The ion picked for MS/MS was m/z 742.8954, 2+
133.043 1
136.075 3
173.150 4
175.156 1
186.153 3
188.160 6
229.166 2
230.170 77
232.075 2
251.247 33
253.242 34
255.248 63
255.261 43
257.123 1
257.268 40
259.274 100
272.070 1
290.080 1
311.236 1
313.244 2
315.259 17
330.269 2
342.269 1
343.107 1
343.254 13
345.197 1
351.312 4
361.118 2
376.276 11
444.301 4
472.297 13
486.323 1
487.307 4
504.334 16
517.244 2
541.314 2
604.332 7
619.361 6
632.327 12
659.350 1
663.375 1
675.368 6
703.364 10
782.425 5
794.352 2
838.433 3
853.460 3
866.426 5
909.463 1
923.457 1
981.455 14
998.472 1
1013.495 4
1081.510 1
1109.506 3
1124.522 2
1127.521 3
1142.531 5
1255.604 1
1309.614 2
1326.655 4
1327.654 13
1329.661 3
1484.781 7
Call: [+229.1629]-IEC[+57.0215]AYDQK[+229.1629] [near certain]
Elemental formula: C59[13C]8H107N13[15N]2O20S | Monoisotopic mass: 1483.7747 Da | Bond coverage: 7 of 7 | Source protein: Ribonuclease T2 (MGAL_10B012885, A0A8B6GFK3) | Taxon: Mytilus galloprovincialis
Fragment assignments: {"immonium C(cam)": 133.043, "immonium Y": 136.075, "whole tag": 230.170, "a1+": 315.259, "int(EC[+57.0215]A-H2O)": 343.107, "b1+": 343.254, "int(EC[+57.0215]A)": 361.118, "y1+": 376.276, "a2+": 444.301, "b2+": 472.297, "y2-H2O+": 486.323, "y2-NH3+": 487.307, "y2+": 504.334, "a3+": 604.332, "y3+": 619.361, "b3+": 632.327, "a4+": 675.368, "b4+": 703.364, "y4+": 782.425, "a5+": 838.433, "y5+": 853.460, "b5+": 866.426, "b6+": 981.455, "y6+": 1013.495, "b7+": 1109.506, "y7-H2O+": 1124.522, "y7+": 1142.531, "p+": 1484.781}

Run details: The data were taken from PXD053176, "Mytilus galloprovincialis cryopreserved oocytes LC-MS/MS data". The sample under study is from Mytilus galloprovincialis. Conditions of this sample: material: oocytes; multiplexed conditions: seawater control, DMSO 1.5 M, ethylene glycol 1.5 M, each cryoprotectant with flash freezing or monitored slow freezing; fraction: 3. Proteolysis: trypsin. Run on LTQ Orbitrap Elite.